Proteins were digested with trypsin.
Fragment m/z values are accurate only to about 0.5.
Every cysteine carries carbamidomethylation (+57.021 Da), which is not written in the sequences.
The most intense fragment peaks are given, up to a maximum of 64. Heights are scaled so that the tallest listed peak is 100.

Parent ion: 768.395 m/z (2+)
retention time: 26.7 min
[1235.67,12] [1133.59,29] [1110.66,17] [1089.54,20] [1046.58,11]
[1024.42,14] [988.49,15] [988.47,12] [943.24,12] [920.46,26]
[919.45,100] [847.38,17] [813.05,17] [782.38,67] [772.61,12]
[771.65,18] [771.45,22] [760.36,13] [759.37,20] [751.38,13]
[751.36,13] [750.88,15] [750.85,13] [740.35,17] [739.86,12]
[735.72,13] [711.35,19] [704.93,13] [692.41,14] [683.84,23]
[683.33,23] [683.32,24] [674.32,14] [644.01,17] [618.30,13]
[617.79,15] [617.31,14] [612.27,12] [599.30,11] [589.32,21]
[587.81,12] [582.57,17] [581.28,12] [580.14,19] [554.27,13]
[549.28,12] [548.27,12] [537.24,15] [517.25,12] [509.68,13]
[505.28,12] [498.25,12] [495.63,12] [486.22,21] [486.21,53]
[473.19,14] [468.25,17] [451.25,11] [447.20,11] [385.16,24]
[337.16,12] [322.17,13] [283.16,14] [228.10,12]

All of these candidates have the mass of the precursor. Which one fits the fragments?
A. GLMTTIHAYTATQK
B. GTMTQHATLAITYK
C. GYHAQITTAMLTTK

The answer is A, GLMTTIHAYTATQK.

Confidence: very strong
Fragment matches: 385.16 (b4-18) | 447.20 (y4) | 486.21 (b5-18) | 548.27 (y5) | 589.32 (a6) | 599.30 (b6-18) | 617.31 (b6) | 617.79 (y11^2) | 683.32 (y12^2) | 711.35 (y6) | 739.86 (y13^2) | 759.37 (prec-18^2) | 782.38 (y7) | 919.45 (y8) | 920.46 (y8 isotope) | 988.49 (b9) | 1089.54 (b10) | 1133.59 (y10)